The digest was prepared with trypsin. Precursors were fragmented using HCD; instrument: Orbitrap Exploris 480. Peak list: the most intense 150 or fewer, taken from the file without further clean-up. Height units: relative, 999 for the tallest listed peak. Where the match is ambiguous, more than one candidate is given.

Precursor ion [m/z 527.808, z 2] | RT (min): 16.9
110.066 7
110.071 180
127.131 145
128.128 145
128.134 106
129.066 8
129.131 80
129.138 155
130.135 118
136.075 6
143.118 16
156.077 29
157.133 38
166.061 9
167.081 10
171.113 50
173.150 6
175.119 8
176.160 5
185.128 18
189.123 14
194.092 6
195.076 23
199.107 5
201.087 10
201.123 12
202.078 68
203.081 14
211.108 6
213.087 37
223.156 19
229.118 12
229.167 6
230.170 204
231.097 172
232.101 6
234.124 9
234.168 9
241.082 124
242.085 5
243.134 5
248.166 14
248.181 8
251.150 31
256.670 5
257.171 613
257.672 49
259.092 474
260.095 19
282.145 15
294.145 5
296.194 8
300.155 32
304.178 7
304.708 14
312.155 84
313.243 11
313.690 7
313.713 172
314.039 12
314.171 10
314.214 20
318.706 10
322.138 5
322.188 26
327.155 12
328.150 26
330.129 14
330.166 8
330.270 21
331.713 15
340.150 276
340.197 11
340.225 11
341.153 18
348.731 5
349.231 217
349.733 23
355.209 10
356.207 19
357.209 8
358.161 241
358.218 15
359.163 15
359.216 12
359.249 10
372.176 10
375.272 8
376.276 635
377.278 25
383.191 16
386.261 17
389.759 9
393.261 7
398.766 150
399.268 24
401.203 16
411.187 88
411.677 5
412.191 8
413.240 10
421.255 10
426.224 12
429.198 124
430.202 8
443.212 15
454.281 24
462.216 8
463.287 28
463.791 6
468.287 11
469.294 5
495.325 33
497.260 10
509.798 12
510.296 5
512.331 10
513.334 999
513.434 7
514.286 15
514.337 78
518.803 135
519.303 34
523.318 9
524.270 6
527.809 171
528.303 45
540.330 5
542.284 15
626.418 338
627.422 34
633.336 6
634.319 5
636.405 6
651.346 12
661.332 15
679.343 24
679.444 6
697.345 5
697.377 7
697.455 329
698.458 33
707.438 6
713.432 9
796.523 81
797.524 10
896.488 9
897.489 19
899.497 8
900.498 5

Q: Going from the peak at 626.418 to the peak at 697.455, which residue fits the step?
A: The peaks are 71.037 apart, matching alanine (A) with residue mass 71.037.

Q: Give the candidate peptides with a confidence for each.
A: EEVALHK[+229.1629] 0.99

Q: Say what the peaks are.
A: 513.33 is y2 | 376.28 is y1 | 259.09 is b2 | 626.42 is y3 | 697.46 is y4 | 340.15 is b3-H2O | 358.16 is b3 | 349.23 is y4^2 | 230.17 is tag ion | 110.07 is H immonium | 231.10 is a2 | 527.81 is prec^2 | 129.14 is reporter | 398.77 is y5^2 | 128.13 is reporter | 127.13 is reporter | 518.80 is prec-H2O^2 | 241.08 is b2-H2O | 429.20 is b4 | 130.14 is reporter | 128.13 is reporter | 411.19 is b4-H2O | 796.52 is y5 | 129.13 is reporter | 514.34 is y2+i | 171.11 is internal VA | 157.13 is internal AL-CO | 519.30 is prec-H2O^2+i | 627.42 is y3+i | 698.46 is y4+i | 495.33 is y2-H2O | 300.16 is internal EVA | 251.15 is internal LH | 463.29 is y6^2 | 322.19 is internal ALH | 377.28 is y1+i | 454.28 is y6-H2O^2 | 399.27 is y5^2+i | 679.34 is b6 | 349.73 is y4^2+i | 260.10 is b2+i | 223.16 is internal LH-CO | 185.13 is internal AL | 341.15 is b3-H2O+i | 401.20 is a4 | 143.12 is internal VA-CO | 542.28 is b5 | 514.29 is a5 | 359.16 is b3+i | 661.33 is b6-H2O | 282.15 is internal EVA-H2O | 651.35 is a6 | 229.12 is internal EV | 201.12 is internal EV-CO | 421.26 is internal VALH | 797.52 is y5+i | 359.25 is y1-NH3 | 413.24 is internal EVAL | 330.17 is a3 | 430.20 is b4+i | 412.19 is b4-H2O+i | 524.27 is b5-H2O | 679.44 is y4-H2O | 211.11 is internal EV-H2O | 463.79 is y6^2+i | 232.10 is a2+i | 242.09 is b2-H2O+i

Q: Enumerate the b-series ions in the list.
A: b2, b3, b4, b5 and b6.